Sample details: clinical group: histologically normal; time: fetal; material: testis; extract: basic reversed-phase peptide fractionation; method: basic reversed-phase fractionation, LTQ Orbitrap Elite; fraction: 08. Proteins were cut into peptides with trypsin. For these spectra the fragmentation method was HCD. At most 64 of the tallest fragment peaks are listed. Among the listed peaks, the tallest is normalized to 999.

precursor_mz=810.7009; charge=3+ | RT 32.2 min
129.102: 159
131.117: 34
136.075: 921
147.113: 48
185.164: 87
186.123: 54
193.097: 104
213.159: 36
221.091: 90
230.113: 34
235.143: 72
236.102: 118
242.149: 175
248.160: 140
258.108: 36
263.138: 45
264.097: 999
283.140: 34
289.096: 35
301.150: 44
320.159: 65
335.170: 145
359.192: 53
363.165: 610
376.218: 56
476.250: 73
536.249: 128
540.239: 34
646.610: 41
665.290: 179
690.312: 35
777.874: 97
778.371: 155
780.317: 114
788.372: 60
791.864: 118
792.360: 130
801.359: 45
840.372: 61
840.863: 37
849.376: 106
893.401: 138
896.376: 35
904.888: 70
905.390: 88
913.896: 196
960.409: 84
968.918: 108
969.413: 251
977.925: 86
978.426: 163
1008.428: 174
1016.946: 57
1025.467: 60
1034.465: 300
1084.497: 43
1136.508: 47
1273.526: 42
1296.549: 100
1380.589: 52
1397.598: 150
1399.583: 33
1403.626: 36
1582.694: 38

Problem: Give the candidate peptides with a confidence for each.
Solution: [+43.0058]-GYVLQEDGKTC[+57.0215]KDLDEC[+57.0215]QTK
Confidence in the match: 99%
Alternative assignments: -

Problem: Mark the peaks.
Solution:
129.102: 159 y1-H2O
131.117: 34 unassigned
136.075: 921 imm Y
147.113: 48 y1
185.164: 87 int. VL-CO
186.123: 54 int. GK
193.097: 104 unassigned
213.159: 36 int. VL
221.091: 90 unassigned
230.113: 34 int. QT
235.143: 72 int. YV-CO
236.102: 118 a2
242.149: 175 int. LQ
248.160: 140 y2
258.108: 36 int. QE
263.138: 45 int. YV
264.097: 999 b2
283.140: 34 unassigned
289.096: 35 int. C[+57.0215]Q
301.150: 44 int. DGK
320.159: 65 unassigned
335.170: 145 a3
359.192: 53 y3-NH3
363.165: 610 b3
376.218: 56 y3
476.250: 73 b4
536.249: 128 y4
540.239: 34 unassigned
646.610: 41 unassigned
665.290: 179 y5
690.312: 35 unassigned
777.874: 97 unassigned
778.371: 155 unassigned
780.317: 114 y6
788.372: 60 unassigned
791.864: 118 y13 2+
792.360: 130 y13 2+ iso1
801.359: 45 unassigned
840.372: 61 y14-H2O 2+
840.863: 37 y14-NH3 2+
849.376: 106 y14 2+
893.401: 138 y7
896.376: 35 unassigned
904.888: 70 y15-H2O 2+
905.390: 88 b8
913.896: 196 y15 2+
960.409: 84 unassigned
968.918: 108 y16-H2O 2+
969.413: 251 y16-NH3 2+
977.925: 86 y16 2+
978.426: 163 y16 2+ iso1
1008.428: 174 y8
1016.946: 57 unassigned
1025.467: 60 y17-H2O 2+
1034.465: 300 y17 2+
1084.497: 43 unassigned
1136.508: 47 unassigned
1273.526: 42 unassigned
1296.549: 100 y10
1380.589: 52 unassigned
1397.598: 150 y11
1399.583: 33 unassigned
1403.626: 36 unassigned
1582.694: 38 unassigned

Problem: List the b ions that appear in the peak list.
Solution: b2, b3, b4 and b8.

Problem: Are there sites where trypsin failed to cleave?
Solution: 2 found, after K9 and K12.

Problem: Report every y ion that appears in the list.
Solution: y1, y2, y3, y4, y5, y6, y7, y8, y10, y11, y13, y14, y15, y16 and y17.

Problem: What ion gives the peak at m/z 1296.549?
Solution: The peak at m/z 1296.549 is y10: the last 10 residues (CKDLDECQTK), charge 1+.